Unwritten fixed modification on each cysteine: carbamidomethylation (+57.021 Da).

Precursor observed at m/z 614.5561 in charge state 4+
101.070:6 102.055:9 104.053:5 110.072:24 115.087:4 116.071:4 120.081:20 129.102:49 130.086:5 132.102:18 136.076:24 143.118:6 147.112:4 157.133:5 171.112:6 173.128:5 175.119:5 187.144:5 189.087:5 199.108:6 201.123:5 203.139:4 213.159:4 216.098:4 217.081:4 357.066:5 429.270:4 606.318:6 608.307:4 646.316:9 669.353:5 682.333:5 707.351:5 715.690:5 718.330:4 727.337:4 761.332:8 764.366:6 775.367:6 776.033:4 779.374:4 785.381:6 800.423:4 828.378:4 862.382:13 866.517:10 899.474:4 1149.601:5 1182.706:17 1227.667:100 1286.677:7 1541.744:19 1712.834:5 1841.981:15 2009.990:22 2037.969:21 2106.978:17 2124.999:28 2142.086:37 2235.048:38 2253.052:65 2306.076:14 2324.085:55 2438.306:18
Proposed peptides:
1. TSNRPLMVIHHLDECPHSQAL: 0.98
Modifications: only the fixed ones | Chemical formula: C104H167N33O32S2 | Calculated mass: 2454.1896 Da | Backbone bonds with an ion: 9 of 20 | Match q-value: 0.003 | Specificity: one end was not made by the enzyme | Stretches of unproven order: N3-V8, I9-H10, L12-H17
Peaks accounted for:
101.070 6 Q immonium
102.055 9 E immonium
104.053 5 M immonium
110.072 24 H immonium
115.087 4 n/a
116.071 4 n/a
120.081 20 n/a
129.102 49 n/a
130.086 5 n/a
132.102 18 y1
136.076 24 n/a
143.118 6 n/a
147.112 4 n/a
157.133 5 n/a
171.112 6 n/a
173.128 5 n/a
175.119 5 n/a
187.144 5 n/a
189.087 5 b2
199.108 6 n/a
201.123 5 n/a
203.139 4 y2
213.159 4 n/a
216.098 4 n/a
217.081 4 n/a
357.066 5 n/a
429.270 4 n/a
606.318 6 n/a
608.307 4 n/a
646.316 9 n/a
669.353 5 n/a
682.333 5 n/a
707.351 5 n/a
715.690 5 n/a
718.330 4 n/a
727.337 4 n/a
761.332 8 n/a
764.366 6 n/a
775.367 6 b20^3
776.033 4 n/a
779.374 4 n/a
785.381 6 y20^3
800.423 4 n/a
828.378 4 n/a
862.382 13 n/a
866.517 10 n/a
899.474 4 b8
1149.601 5 b10
1182.706 17 n/a
1227.667 100 n/a
1286.677 7 b11
1541.744 19 n/a
1712.834 5 n/a
1841.981 15 n/a
2009.990 22 n/a
2037.969 21 b17
2106.978 17 b18-H2O
2124.999 28 b18
2142.086 37 n/a
2235.048 38 b19-H2O
2253.052 65 b19
2306.076 14 b20-H2O
2324.085 55 b20
2438.306 18 n/a

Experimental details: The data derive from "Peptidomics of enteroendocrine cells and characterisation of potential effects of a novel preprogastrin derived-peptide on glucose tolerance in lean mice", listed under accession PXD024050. The analysed material came from Mus musculus. Enzymatic digestion was performed using trypsin. The instrument was Q Exactive.